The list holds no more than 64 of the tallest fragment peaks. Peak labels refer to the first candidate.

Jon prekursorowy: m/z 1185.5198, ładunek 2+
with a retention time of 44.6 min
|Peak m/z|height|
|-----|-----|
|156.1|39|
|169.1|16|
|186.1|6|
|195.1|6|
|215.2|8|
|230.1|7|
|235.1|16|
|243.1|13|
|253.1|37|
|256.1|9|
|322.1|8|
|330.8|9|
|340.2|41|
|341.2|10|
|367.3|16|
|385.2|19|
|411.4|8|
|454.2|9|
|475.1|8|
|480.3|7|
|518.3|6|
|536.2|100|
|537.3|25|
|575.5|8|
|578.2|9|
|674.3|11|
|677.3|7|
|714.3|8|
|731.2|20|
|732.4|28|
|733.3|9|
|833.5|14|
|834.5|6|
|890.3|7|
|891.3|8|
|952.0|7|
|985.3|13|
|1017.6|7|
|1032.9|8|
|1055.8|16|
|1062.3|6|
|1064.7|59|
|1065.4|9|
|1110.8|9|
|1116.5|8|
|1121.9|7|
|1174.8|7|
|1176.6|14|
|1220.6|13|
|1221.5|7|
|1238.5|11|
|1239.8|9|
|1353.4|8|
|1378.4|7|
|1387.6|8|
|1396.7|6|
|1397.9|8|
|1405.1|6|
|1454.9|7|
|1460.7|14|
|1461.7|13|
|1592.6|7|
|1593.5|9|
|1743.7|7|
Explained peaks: y1 (156.1), a2 (215.2), y2-H2O (235.1), b2 (243.1), y2 (253.1), b3-H2O or y3-H2O (322.1), y3 or b3 (340.2), b4 (411.4), b5-H2O (480.3), y5-H2O (518.3), y5 (536.2), y5 M+1 (537.3), y12++ (677.3), b7 (714.3), y7 (732.4), y7 M+1 (733.3), y8 (833.5), y8 M+1 (834.5), b10 (1017.6), y20++ (1064.7), parent-H2O++ (1176.6), y11-H2O (1220.6), y11-H2O M+1 (1221.5), y11 (1238.5), y16 (1743.7)
Matches:
- LEPASESSDTDEEM[Oxidation]TPVPVSPH (confidence 99%)
Calculated monoisotopic mass: 2369.0217 Da
Mass error: +1.4 ppm
Matched intensity: 57%
Bonds covered: 11 of 21
Protein: Translation machinery-associated protein 16 (Tma16, Q9CR02)
Residues: 200-221
Observed mass: 2369.025 Da
Residues whose order the peaks leave open: L1-E2, P3-A4, S5-E6, S8-T10, E12-M14, P16-V17, P18-S20

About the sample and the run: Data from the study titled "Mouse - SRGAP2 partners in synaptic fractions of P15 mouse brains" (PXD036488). Material from Mus musculus was analysed. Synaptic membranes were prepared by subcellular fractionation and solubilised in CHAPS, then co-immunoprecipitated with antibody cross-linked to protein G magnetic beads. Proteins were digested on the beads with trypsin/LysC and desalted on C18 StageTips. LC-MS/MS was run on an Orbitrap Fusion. Sample details: strain: Swiss; material: brain synaptic membrane fraction; time: postnatal day 15; extract: co-immunoprecipitation, on-bead tryptic digest. Proteolysis: trypsin. Spectra were acquired by HCD fragmentation; the instrument was Orbitrap Fusion. Fragment m/z values are accurate only to about 0.5.